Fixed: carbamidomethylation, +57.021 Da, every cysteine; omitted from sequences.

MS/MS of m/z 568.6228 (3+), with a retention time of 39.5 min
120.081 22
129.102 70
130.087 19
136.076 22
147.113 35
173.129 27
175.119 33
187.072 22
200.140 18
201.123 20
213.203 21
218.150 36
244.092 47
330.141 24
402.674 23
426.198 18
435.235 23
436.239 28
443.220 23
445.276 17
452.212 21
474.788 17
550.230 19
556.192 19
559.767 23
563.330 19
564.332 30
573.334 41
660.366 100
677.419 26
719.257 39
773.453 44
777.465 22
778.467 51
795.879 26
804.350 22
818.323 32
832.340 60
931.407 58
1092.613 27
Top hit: ISCNHGYVLSGANIAK
Certainty: confident
Other candidates: -
Elemental formula: C73H118N22O23S; Theoretical neutral mass: 1702.8461 Da; Error: +0.3 ppm; Backbone bonds with an ion: 9 of 15; Stretches of unproven order: I1-S2, C3-H5, G6-Y7, G11-A12, N13-I14
Ion assignments: 147.113 y1 | 218.150 y2 | 445.276 y4 | 573.334 y6 | 660.366 y7 | 773.453 y8 | 1092.613 y11 | 201.123 b2 | 832.340 b7 | 931.407 b8 | 129.102 y1-H2O | 130.087 y1-NH3 | 200.140 y2-H2O | 173.129 a2 | 804.350 a7 | 330.141 internal SGAN | 136.076 immonium Y

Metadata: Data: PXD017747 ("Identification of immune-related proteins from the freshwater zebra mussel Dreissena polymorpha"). Sample origin: Dreissena polymorpha. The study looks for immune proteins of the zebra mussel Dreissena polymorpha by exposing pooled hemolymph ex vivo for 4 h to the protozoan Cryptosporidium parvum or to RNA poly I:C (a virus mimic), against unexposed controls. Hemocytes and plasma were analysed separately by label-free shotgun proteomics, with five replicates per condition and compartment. The protease here was trypsin. The instrument was Q Exactive HF.